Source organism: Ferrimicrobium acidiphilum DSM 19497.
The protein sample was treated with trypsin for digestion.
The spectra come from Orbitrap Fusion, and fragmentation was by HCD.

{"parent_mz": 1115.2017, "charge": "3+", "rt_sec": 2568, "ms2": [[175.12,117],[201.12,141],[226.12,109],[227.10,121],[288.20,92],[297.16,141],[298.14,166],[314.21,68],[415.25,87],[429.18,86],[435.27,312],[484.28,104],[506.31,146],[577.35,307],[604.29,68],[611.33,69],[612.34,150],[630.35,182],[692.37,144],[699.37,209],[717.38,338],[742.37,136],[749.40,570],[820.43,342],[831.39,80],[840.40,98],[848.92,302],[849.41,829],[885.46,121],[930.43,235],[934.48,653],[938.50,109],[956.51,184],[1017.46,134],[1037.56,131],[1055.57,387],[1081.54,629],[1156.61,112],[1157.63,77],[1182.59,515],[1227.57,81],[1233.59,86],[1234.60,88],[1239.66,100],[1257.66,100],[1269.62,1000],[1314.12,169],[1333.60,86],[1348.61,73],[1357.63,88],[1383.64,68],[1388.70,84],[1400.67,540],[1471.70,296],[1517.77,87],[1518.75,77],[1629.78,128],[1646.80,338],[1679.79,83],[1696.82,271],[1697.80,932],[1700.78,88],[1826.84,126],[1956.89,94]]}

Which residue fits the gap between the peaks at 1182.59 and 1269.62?
The distance between the peaks is 87.03, which fits the residue mass of serine (S), 87.03.

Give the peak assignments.
175.12 [y1]; 288.20 [y2]; 435.27 [y3]; 506.31 [y4]; 577.35 [y5]; 692.37 [y6]; 749.40 [y7]; 820.43 [y8]; 934.48 [y9]; 1081.54 [y10]; 1182.59 [y11]; 1269.62 [y12]; 1400.67 [y13]; 1471.70 [y14]; 1697.80 [y16]; 849.41 [y16^2+]; 1826.84 [y17]; 1357.63 [y26^2+]; 201.12 [b2]; 314.21 [b3]; 415.25 [b4]; 630.35 [b7]; 717.38 [b8]; 885.46 [b10]; 956.51 [b11]; 1055.57 [b12]; 1257.66 [b14]; 1646.80 [b17]; 1383.64 [y13-NH3]; 1679.79 [y16-H2O]; 840.40 [y16-H2O^2+]; 484.28 [b5-H2O]; 612.34 [b7-H2O]; 699.37 [b8-H2O]; 938.50 [b11-H2O]; 1037.56 [b12-H2O]; 1239.66 [b14-H2O]; 227.10 [EP internal]; 298.14 [PQ[+0.9840]A internal]; 429.18 [PQ[+0.9840]AM internal]

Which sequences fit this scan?
1. SLITSGASPAAVTTMEEPQ[+0.9840]AMSTFNAGDAAFLR | 95%

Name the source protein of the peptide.
Putative ABC transporter-binding protein (FEAC_27220, A0A0D8FQH5), residues 255 to 287.

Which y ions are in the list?
y1, y2, y3, y4, y5, y6, y7, y8, y9, y10, y11, y12, y13, y14, y16, y17 and y26.

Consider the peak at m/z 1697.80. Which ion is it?
m/z 1697.80 is identified as y16, representing the last 16 residues (PQAMSTFNAGDAAFLR), charge 1+.

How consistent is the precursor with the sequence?
The computed m/z is 1115.1989; the error is therefore +2.5 ppm.